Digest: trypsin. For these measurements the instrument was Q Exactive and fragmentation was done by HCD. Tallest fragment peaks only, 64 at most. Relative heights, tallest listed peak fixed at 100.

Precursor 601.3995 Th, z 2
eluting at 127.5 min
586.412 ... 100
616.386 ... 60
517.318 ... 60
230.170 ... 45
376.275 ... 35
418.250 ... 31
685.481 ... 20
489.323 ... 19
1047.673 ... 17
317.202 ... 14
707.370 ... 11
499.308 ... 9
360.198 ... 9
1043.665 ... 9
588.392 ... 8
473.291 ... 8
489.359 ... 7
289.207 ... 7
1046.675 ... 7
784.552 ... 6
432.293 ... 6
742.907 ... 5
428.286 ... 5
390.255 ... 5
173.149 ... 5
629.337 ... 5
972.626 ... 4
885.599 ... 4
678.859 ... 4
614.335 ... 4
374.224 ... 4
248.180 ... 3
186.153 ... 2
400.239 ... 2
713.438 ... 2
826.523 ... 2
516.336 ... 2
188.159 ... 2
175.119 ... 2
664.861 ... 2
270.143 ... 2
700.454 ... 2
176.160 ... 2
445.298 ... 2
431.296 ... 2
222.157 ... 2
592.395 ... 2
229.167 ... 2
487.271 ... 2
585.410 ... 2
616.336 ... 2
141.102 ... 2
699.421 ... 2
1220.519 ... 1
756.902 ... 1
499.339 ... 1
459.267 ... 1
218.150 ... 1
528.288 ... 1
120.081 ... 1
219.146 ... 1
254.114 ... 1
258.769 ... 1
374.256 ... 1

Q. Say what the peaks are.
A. 230.170: intact tag, 289.207: a_1, 317.202: b_1, 376.275: y_1, 390.255: a_2, 400.239: b_2-H2O, 418.250: b_2, 489.323: a_3, 489.359: y_2, 499.308: b_3-H2O, 517.318: b_3, 586.412: y_3, 588.392: a_4, 592.395: precursor-H2O²⁺, 616.386: b_4, 685.481: y_4, 713.438: b_5, 784.552: y_5, 826.523: b_6, 885.599: y_6

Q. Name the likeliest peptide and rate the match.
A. (tmt)-STVVPLK(tmt)
Match probability: 99%

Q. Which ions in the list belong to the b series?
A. b1, b2, b3, b4, b5 and b6.

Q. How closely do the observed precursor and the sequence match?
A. The deviation from the calculated m/z of 601.3997 is -0.3 ppm.